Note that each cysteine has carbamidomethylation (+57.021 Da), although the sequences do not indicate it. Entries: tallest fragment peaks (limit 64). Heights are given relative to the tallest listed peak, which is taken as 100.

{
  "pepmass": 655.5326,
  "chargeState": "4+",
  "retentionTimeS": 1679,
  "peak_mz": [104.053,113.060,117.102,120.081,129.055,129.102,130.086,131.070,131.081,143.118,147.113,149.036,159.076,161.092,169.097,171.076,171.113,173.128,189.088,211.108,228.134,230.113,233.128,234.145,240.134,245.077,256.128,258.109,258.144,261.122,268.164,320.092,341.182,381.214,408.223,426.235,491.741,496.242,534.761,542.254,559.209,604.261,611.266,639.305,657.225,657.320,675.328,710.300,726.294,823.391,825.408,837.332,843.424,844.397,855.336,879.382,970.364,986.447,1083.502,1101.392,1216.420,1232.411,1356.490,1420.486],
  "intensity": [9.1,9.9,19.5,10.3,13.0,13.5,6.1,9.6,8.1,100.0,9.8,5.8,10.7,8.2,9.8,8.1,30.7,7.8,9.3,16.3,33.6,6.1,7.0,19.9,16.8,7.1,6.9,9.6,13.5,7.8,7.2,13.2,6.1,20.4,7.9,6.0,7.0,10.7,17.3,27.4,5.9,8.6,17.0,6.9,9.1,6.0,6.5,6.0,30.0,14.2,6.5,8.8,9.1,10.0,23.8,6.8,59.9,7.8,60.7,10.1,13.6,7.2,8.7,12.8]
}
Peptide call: GISTSAASPAVGTVGM(ox)DMDEDDDFSK (prob. 0.75); alternatively GISTSAASPAVGTVGMDM(ox)DEDDDFSK (prob. 0.20)
Source protein: Apolipoprotein B-100 (APOB, P04114); Taxon: Homo sapiens; Neutral mass: 2618.101 Da
Fragment matches under the best match: 147.113 = y1, 234.145 = y2, 381.214 = y3, 496.242 = y4, 611.266 = y5, 726.294 = y6, 855.336 = y7, 970.364 = y8, 1216.420 = y10, 1420.486 = y12, 171.113 = b2, 258.144 = b3, 675.328 = b8, 843.424 = b10, 129.102 = y1-18, 130.086 = y1-17, 837.332 = y7-18, 1356.490 = y12-64, 240.134 = b3-18, 341.182 = b4-18, 657.320 = b8-18, 825.408 = b10-18, 143.118 = a2, 131.081 = int(SA-28), 159.076 = int(SA), 161.092 = int(ST-28), 169.097 = int(PA), 171.076 = int(ST-18), 189.088 = int(ST), 228.134 = int(AVG), 230.113 = int(SAA), 245.077 = int(DE), 256.128 = int(ASP), 268.164 = int(PAV), 320.092 = int(GM(ox)D), 426.235 = int(PAVGT), 104.053 = imm. M, 120.081 = imm. F

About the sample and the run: The specimen is from Homo sapiens. The study compares the proteome of high density lipoprotein (HDL) particles from patients with chronic heart failure (NYHA class IIIb) with that from healthy controls, asking how HDL composition relates to its impaired vascular function. HDL from 5 controls and 5 patients was analysed by two-dimensional LC-MS/MS, with each sample split into 7 strong cation exchange salt-step fractions. Sample conditions: material: high density lipoprotein (HDL) particles; clinical group: healthy control; fraction: SCX salt step 2 mM; method: 2D SCX/RP LC-MS/MS, Q Exactive. Proteins were proteolysed with trypsin. Fragmentation used: HCD.